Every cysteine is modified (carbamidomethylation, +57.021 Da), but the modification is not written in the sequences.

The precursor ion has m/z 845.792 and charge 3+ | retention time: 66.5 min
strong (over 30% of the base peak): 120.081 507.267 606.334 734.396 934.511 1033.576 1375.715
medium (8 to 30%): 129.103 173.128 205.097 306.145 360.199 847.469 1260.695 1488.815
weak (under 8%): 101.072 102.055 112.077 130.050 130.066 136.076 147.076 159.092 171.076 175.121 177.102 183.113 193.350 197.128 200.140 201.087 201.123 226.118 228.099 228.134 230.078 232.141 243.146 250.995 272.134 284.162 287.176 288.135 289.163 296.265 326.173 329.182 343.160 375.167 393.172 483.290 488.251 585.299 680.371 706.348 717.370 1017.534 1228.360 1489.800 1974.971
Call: FGTSLAEVNKLDGGLVSLQVFAGGR - 99%
Formula: C113H183N31O35
Intensity explained: 82%
Backbone bonds with an ion: 17 of 24
Source protein: V-type ATP synthase beta chain (atpB, S5ZNT7)
Measured neutral mass: 2534.354 Da
Fragment assignments:
- 101.072: immonium Q
- 102.055: immonium E
- 120.081: immonium F
- 173.128: internal SL-CO
- 175.121: y1
- 177.102: a2
- 183.113: internal SL-H2O
- 200.140: internal QV-CO
- 201.087: internal AE
- 201.123: internal SL
- 205.097: b2
- 228.134: internal QV
- 230.078: internal DGG
- 232.141: y2
- 243.146: internal NK
- 272.134: y3-NH3
- 288.135: b3-H2O
- 289.163: y3
- 306.145: b3
- 329.182: internal SLQ
- 343.160: internal EVN
- 360.199: y4
- 375.167: b4-H2O
- 393.172: b4
- 488.251: b5-H2O
- 507.267: y5
- 606.334: y6
- 706.348: b7
- 717.370: y7-NH3
- 734.396: y7
- 847.469: y8
- 934.511: y9
- 1033.576: y10
- 1260.695: y13
- 1375.715: y14
- 1488.815: y15

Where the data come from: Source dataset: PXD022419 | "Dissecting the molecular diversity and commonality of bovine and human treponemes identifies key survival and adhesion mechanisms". Sample details: organism: Treponema pedis; material: cell pellet. Proteins were subjected to digestion with trypsin. Tandem mass spectra were obtained on Q Exactive.